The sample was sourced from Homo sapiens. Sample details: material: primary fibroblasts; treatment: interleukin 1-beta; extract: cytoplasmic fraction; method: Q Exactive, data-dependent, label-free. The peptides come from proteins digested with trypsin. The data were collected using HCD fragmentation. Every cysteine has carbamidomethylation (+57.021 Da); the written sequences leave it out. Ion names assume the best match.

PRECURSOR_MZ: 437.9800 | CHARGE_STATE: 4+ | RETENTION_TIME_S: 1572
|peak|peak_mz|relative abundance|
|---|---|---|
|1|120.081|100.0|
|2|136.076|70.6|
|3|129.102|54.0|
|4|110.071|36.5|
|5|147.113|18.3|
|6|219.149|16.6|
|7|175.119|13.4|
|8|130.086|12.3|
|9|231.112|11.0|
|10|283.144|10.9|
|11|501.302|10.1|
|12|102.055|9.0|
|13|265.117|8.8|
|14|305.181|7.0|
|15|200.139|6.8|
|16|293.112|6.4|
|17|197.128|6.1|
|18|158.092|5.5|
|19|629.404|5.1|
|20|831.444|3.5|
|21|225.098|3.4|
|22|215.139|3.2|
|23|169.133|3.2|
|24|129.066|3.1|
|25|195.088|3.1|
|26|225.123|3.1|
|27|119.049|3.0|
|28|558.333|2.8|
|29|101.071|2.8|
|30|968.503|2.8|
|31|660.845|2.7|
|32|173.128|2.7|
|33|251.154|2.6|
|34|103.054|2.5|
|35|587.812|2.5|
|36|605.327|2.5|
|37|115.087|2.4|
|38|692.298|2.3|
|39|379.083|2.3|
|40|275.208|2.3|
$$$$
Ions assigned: {"y1": 147.113, "y3": 305.181, "y5": 501.302, "y5^2": 251.154, "y6": 629.404, "y8": 831.444, "y9": 968.503, "y11^2": 605.327, "y1-H2O": 129.102, "y1-NH3": 130.086, "y12-H2O^2": 660.845, "a2": 219.149, "internal PV-CO": 169.133, "internal PV": 197.128, "internal HS": 225.098, "internal YE-CO": 265.117, "internal YE": 293.112, "Q immonium": 101.071, "E immonium": 102.055, "H immonium": 110.071, "F immonium": 120.081, "Y immonium": 136.076}
Candidates: {"VFYELQHSDKPVGTK at M+1": "good"}
PTMs: none | Molecular formula: C80H122N20O24 | Explained intensity: 82% | Taxon: Homo sapiens | Precursor neutral mass: 1747.891 Da (M+1 peak) | Order not fixed by the main ion series: V1-E4, L5-Q6, S8-D9, P11-V12, G13-T14